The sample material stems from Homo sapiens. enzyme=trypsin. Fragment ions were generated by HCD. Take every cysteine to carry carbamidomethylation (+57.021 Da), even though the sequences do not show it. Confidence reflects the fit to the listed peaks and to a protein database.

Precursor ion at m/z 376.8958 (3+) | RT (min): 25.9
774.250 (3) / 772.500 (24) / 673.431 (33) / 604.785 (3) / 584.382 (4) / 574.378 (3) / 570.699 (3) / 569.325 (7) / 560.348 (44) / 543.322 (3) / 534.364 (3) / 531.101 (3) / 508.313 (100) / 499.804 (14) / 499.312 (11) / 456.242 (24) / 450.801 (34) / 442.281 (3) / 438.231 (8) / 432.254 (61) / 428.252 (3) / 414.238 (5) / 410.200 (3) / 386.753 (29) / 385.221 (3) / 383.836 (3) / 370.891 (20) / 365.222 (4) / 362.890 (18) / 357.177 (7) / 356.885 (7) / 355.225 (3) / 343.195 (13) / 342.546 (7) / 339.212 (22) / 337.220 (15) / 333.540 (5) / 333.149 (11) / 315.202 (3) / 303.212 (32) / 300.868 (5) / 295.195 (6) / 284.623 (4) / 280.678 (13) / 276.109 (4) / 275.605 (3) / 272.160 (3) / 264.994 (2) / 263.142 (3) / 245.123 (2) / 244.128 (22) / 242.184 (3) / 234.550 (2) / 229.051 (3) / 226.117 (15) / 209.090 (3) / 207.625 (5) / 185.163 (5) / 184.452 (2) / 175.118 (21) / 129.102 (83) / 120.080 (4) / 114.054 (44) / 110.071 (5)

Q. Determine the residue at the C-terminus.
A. Arginine, written R.

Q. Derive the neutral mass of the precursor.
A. By the relation M = (m/z − 1.00728) × 3, M is 1127.666 Da.

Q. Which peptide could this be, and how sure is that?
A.
1. (+42.01)-ADKVLKEKR, 99%

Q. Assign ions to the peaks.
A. 114.054 = b1+, 175.118 = y1+, 207.625 = y3-H2O++, 242.184 = int. LK, 244.128 = int. DK, 280.678 = y4++, 300.868 = y7+++, 303.212 = y2+, 337.220 = y5++, 339.212 = y8+++, 343.195 = int. DKV, 357.177 = b3+, 370.891 = precursor-H2O+++, 386.753 = y6++, 432.254 = y3+, 438.231 = b4-H2O+, 450.801 = y7++, 456.242 = b4+, 499.312 = y8-H2O++, 499.804 = y8-NH3++, 508.313 = y8++, 543.322 = y4-NH3+, 560.348 = y4+, 569.325 = b5+, 673.431 = y5+, 772.500 = y6+